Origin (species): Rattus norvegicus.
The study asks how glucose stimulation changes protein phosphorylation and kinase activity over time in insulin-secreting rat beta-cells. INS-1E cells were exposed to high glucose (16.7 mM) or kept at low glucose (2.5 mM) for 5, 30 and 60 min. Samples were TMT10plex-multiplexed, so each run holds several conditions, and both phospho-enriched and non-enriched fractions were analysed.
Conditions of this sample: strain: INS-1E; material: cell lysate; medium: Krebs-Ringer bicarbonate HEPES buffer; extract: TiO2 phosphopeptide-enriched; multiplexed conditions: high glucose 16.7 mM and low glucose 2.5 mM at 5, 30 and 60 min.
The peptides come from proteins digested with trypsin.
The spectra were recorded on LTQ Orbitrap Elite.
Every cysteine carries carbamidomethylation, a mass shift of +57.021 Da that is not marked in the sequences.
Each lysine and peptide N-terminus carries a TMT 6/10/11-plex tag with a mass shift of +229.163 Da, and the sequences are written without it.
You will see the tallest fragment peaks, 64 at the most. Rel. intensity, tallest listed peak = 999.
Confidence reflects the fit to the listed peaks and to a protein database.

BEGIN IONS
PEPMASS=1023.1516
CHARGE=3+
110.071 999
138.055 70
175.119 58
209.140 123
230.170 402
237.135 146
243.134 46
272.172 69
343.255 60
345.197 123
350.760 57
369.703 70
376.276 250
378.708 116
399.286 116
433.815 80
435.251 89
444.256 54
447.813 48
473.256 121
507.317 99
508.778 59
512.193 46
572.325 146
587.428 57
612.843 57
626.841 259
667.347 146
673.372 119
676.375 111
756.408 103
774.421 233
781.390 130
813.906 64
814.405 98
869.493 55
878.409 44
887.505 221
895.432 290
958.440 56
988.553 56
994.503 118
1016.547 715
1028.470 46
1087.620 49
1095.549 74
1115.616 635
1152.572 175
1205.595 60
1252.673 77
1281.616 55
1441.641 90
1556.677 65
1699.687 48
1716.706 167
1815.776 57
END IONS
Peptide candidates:
  DQVTTLEVHVCDCEGTVNNCMK [0.99]
Formula: C119[13C]8H209N33[15N]2O44S4
Calculated monoisotopic mass: 3066.4285 Da
Precursor error: +1.5 ppm
Intensity explained: 86%
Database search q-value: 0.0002
Protein: Cadherin-1 (Cdh1, Q9R0T4)
Protein positions: 680-701
Protein's organism: Rattus norvegicus
Residues the ladder does not order: none
Ions assigned:
376.276,y1
507.317,y2
667.347,y3
781.390,y4
895.432,y5
994.503,y6
1095.549,y7
1152.572,y8
1281.616,y9
1441.641,y10
1556.677,y11
1716.706,y12
1815.776,y13
345.197,b1
473.256,b2
572.325,b3
673.372,b4
774.421,b5
887.505,b6
1016.547,b7
1115.616,b8
1252.673,b9
626.841,b9^2
676.375,b10^2
813.906,b12^2
958.440,b14^2
878.409,y5-NH3
1699.687,y12-NH3
756.408,b5-H2O
869.493,b6-H2O
1028.470,b16-H2O^2
988.553,a7
1087.620,a8
209.140,VH-CO internal
237.135,VH internal
243.134,LE internal
512.193,HVCD internal
110.071,H immonium
230.170,tag ion
814.405,b12^2 13C